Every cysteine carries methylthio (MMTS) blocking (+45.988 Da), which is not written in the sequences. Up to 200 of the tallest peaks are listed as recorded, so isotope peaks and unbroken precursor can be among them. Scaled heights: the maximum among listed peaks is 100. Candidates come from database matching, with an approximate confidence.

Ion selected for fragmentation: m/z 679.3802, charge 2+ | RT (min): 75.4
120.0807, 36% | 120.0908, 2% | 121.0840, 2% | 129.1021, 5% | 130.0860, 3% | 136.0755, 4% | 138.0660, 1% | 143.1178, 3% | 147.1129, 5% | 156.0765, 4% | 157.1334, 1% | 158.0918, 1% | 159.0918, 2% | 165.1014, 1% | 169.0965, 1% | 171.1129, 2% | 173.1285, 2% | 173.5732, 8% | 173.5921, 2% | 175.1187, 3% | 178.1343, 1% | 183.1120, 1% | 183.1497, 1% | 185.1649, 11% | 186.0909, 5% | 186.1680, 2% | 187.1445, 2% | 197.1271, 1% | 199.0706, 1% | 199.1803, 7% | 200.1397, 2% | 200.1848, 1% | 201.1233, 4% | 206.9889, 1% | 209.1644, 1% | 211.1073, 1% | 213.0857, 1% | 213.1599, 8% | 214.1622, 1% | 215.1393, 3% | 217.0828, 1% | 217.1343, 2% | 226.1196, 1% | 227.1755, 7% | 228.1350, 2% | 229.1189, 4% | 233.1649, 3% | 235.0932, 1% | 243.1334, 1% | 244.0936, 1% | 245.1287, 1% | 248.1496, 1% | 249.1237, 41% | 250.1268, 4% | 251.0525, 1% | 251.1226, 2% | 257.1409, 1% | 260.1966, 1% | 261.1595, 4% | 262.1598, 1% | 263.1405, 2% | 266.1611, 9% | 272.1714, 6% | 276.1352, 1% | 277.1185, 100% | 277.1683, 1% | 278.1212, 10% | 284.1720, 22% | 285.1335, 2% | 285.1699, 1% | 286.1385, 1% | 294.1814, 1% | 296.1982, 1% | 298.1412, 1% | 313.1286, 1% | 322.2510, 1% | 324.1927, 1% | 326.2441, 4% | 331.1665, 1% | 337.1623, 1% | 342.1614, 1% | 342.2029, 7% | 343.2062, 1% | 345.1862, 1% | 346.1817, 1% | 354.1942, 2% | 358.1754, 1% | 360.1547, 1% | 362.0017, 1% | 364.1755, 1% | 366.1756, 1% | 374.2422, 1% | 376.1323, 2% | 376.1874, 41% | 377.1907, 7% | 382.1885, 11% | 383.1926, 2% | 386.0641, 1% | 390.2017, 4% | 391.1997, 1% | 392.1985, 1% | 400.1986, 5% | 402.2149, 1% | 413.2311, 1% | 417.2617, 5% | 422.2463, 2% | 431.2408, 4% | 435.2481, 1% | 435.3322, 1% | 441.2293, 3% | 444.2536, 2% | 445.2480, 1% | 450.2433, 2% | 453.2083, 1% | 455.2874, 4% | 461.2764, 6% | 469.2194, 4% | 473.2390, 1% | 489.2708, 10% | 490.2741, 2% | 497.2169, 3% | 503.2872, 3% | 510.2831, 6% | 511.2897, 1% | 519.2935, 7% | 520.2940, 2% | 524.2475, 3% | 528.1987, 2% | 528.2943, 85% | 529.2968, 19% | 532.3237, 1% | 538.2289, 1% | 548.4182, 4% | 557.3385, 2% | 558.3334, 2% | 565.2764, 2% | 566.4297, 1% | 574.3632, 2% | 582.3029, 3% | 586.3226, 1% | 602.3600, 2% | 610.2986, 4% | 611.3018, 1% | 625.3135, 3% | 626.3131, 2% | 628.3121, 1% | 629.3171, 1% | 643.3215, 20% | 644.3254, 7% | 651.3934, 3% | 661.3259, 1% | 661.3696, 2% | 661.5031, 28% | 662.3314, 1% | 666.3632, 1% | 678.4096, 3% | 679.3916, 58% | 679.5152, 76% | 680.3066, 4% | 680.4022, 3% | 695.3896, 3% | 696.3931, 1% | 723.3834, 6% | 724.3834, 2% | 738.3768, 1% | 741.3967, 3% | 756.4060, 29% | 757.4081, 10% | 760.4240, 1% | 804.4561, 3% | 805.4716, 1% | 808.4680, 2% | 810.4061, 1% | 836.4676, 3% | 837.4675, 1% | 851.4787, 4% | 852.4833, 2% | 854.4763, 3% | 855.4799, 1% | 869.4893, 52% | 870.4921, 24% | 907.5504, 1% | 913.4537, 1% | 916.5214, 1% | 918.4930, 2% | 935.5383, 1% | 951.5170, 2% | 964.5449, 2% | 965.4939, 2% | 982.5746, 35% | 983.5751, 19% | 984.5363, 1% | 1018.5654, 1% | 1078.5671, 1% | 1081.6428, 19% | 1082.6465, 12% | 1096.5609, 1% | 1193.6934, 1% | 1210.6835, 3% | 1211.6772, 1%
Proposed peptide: FEVILIDPFHK (almost certain, 99%)
PTMs: none; Chemical formula: C67H100N14O16; Precursor error: +1.2 ppm; Matched intensity: 65%; Protein: Large ribosomal subunit protein eL15 (Rpl15, Q9CZM2); Measured neutral mass: 1356.746 Da; Termini: one end was not made by the enzyme; Stretches of unproven order: none
Annotation:
imm F	120.0807
imm F+i	121.0840
y1-H2O	129.1021
y1-NH3	130.0860
y1	147.1129
int. VI-CO	185.1649
int. VI-CO+i	186.1680
int. IL-CO	199.1803
int. IL-CO+i	200.1848
int. EV-CO	201.1233
int. EV-H2O	211.1073
int. DP	213.0857
int. VI	213.1599
int. VI+i	214.1622
int. PF-CO	217.1343
int. IL	227.1755
int. EV	229.1189
int. PF	245.1287
a2	249.1237
a2+i	250.1268
int. FH-CO	257.1409
y2-H2O	266.1611
b2	277.1185
b2+i	278.1212
y2	284.1720
int. FH	285.1335
int. FH+i	286.1385
int. EVI-H2O	324.1927
int. VIL	326.2441
int. EVI	342.2029
int. EVI+i	343.2062
b3-H2O	358.1754
int. DPF	360.1547
b3	376.1874
b3+i	377.1907
int. PFH	382.1885
int. PFH+i	383.1926
y3-H2O	413.2311
y3	431.2408
y7^2	435.2481
int. EVIL	455.2874
a4	461.2764
int. IDPF	473.2390
b4	489.2708
b4+i	490.2741
int. DPFH	497.2169
y4-H2O	510.2831
y4-H2O+i	511.2897
y4	528.2943
y4+i	529.2968
y9-H2O^2	532.3237
a5	574.3632
b5	602.3600
y5-H2O	625.3135
y5-H2O+i	626.3131
y5	643.3215
y5+i	644.3254
y6	756.4060
y6+i	757.4081
y7-H2O	851.4787
y7-H2O+i	852.4833
y7	869.4893
y7+i	870.4921
y8	982.5746
y8+i	983.5751
y9	1081.6428
y9+i	1082.6465
y10	1210.6835
y10+i	1211.6772

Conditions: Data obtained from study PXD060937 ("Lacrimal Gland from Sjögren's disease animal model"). Derived from Mus musculus. Digestion protease: trypsin. Instrument: Orbitrap Fusion ETD, HCD.